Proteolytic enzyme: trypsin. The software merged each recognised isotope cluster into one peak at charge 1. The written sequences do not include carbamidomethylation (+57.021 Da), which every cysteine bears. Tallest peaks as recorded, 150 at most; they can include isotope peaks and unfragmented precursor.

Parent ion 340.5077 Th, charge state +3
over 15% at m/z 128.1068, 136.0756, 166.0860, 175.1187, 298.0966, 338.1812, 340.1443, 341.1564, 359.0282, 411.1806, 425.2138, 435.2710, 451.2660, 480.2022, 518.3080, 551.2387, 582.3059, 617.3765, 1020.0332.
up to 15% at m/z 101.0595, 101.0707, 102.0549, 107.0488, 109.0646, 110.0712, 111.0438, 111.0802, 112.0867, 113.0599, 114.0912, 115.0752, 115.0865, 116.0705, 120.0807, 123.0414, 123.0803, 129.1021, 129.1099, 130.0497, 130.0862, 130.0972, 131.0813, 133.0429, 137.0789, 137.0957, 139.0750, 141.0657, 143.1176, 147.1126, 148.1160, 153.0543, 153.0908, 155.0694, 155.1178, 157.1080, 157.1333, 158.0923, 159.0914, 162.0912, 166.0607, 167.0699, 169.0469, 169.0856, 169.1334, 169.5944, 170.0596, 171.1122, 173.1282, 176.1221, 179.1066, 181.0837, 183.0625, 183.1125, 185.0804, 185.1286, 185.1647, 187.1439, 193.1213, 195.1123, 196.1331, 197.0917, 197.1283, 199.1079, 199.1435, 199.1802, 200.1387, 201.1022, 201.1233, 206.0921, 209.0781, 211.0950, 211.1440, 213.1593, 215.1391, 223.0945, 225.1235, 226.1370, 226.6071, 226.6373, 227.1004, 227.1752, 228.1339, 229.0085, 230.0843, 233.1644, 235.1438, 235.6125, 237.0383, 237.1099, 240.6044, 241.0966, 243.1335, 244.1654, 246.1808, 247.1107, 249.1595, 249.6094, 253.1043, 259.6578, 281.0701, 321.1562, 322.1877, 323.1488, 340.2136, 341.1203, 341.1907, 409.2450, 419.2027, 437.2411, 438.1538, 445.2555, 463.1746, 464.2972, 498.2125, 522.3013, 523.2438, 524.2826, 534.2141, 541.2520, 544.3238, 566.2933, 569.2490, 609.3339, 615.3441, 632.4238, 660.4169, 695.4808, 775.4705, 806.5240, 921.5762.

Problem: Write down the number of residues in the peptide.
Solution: Its length is 8 residues.

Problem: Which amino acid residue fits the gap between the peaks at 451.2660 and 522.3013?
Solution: The spacing of 71.0353 matches alanine (A), whose residue mass is 71.0371.

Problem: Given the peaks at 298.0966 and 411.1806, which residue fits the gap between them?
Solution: Here the gap is 113.0840, a match for leucine or isoleucine (L/I) with its residue mass of 113.0841.

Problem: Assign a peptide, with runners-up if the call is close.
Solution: CHLSALYR (high)

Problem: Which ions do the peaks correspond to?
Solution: {"110.0712": "H immonium", "112.0867": "R-NH3 immonium", "133.0429": "a1", "136.0756": "Y immonium", "137.0789": "Y immonium isotope", "157.1080": "y1-H2O", "158.0923": "y1-NH3", "169.5944": "y2(2+)", "175.1187": "y1", "176.1221": "y1 isotope", "206.0921": "b3(2+)", "226.1370": "y3(2+)", "226.6373": "y3(2+) isotope", "240.6044": "b4-H2O(2+)", "249.6094": "b4(2+)", "298.0966": "b2", "321.1562": "y2-NH3", "338.1812": "y2", "411.1806": "b3", "451.2660": "y3", "480.2022": "b4-H2O", "498.2125": "b4", "522.3013": "y4", "541.2520": "a5", "551.2387": "b5-H2O", "569.2490": "b5", "609.3339": "y5"}

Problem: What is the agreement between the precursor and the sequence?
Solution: The expected m/z is 340.5079, making the error -0.6 ppm.

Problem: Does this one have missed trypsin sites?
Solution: No site was missed.

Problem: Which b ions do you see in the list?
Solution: b2, b3, b4 and b5.

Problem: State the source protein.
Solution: Intron-binding protein aquarius isoform X1 (LOC104213116, A0A1U7UXT2, Nicotiana sylvestris), residues 342 to 349 (not unique: other genes encoding it, 2).